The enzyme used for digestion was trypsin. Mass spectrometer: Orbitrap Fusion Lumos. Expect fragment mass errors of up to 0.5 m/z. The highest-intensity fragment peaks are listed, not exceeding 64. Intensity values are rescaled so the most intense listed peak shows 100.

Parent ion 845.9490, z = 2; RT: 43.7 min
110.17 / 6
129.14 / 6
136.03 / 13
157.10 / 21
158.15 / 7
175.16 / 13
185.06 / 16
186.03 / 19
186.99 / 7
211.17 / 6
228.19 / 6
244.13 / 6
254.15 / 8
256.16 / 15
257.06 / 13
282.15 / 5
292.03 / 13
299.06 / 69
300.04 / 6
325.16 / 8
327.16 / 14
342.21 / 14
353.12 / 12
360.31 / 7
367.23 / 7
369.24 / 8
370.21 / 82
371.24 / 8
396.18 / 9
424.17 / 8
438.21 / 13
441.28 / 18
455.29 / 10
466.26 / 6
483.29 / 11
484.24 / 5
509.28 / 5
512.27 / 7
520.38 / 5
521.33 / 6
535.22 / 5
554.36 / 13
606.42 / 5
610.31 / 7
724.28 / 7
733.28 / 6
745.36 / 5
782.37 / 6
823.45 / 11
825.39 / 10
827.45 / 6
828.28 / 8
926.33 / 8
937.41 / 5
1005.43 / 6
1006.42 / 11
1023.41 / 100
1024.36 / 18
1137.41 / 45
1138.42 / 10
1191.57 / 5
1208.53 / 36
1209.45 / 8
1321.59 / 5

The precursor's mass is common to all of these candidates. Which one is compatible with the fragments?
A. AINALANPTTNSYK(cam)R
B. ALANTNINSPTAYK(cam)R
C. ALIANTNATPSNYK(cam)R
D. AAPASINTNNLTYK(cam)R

A. Compare the matched b and y ions: 16 for A, 6 for B, 8 for C and 3 for D.

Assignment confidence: very likely
Fragment annotation: 136.03 is Imm-Y; 157.10 is a2+ or y1-H2O+; 175.16 is y1+; 185.06 is b2+; 282.15 is b3-NH3+; 299.06 is b3+; 342.21 is y2-H2O+ or a4+; 353.12 is b4-NH3+; 360.31 is y2+; 370.21 is b4+; 371.24 is b4+ 13C; 455.29 is a5+; 466.26 is b5-NH3+; 483.29 is b5+; 512.27 is y8++; 554.36 is b6+; 610.31 is y4+; 724.28 is y5+; 825.39 is y6+; 926.33 is y7+; 1005.43 is y8-H2O+; 1006.42 is y8-NH3+; 1023.41 is y8+; 1024.36 is y8+ 13C; 1137.41 is y9+; 1138.42 is y9+ 13C; 1191.57 is y10-NH3+; 1208.53 is y10+; 1209.45 is y10+ 13C; 1321.59 is y11+